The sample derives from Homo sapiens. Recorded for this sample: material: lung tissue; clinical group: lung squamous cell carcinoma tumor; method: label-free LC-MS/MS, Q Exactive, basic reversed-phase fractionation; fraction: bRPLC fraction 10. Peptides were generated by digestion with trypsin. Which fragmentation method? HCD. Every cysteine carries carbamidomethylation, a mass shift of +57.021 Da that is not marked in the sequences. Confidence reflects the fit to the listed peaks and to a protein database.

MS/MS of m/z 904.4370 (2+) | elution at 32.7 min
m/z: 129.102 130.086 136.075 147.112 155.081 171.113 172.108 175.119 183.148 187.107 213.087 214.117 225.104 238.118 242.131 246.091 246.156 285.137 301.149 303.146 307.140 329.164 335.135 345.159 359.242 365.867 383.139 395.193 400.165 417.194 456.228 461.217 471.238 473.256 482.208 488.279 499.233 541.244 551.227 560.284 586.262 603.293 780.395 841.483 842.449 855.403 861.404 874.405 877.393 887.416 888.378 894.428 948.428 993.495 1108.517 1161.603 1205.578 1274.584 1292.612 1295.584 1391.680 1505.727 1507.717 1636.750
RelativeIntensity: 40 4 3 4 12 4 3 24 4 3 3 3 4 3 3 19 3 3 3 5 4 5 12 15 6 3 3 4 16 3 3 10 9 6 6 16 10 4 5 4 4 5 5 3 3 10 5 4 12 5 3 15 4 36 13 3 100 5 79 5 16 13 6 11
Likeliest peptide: (carb)-KMNVSPDVNYEELAR - 0.99
Modified residues: carbamylation on the N-terminus; Formula: C76H122N22O27S; Monoisotopic mass: 1806.8570 Da; Matched intensity: 68%; Bonds covered: 13 of 14; Measured neutral mass: 1806.859 Da; Residues whose order the peaks leave open: Y10-E11
Annotated peaks: 136.075 is imm(Y); 172.108 is b1; 175.119 is y1; 187.107 is internal-VS; 213.087 is internal-PD; 214.117 is internal-NV; 246.091 is internal-MN; 246.156 is y2; 285.137 is b2-H2O; 301.149 is internal-NVS; 303.146 is b2; 345.159 is internal-MNV; 359.242 is y3; 400.165 is b3-NH3; 417.194 is b3; 488.279 is y4; 499.233 is b4-NH3; 586.262 is b5-NH3; 603.293 is b5; 780.395 is y6; 877.393 is y7-NH3; 894.428 is y7; 993.495 is y8; 1108.517 is y9; 1205.578 is y10; 1274.584 is y11-H2O; 1292.612 is y11; 1391.680 is y12; 1505.727 is y13; 1636.750 is y14